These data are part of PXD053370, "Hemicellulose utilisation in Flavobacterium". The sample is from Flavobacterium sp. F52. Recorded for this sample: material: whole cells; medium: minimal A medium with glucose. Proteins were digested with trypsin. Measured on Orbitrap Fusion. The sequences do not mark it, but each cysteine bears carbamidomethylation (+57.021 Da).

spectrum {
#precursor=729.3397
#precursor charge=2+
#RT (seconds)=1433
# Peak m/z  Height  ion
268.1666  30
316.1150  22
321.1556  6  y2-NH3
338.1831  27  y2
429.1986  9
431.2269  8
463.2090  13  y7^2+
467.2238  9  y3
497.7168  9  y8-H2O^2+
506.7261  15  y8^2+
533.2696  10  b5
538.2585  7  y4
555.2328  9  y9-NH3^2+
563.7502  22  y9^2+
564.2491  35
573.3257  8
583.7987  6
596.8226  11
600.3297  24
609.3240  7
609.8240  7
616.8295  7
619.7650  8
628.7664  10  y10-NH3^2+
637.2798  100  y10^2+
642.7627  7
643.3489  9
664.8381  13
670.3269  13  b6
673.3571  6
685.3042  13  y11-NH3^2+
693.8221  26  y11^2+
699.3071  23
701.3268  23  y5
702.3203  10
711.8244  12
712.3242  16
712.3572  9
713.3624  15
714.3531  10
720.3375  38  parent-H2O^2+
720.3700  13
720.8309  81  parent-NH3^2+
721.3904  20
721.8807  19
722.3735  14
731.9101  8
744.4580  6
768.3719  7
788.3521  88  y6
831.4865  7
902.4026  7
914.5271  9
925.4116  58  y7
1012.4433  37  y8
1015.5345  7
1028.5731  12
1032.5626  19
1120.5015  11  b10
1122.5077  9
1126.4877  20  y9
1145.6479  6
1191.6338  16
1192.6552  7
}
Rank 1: ALFNSHSYAEYR
Probability: 0.99
Modifications: none; Molecular formula: C66H92N18O20; Monoisotopic mass: 1456.6735 Da; Precursor mass error: -6.0 ppm; Bond coverage: 10 of 11; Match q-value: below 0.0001; Residues whose order the peaks leave open: Y11-R12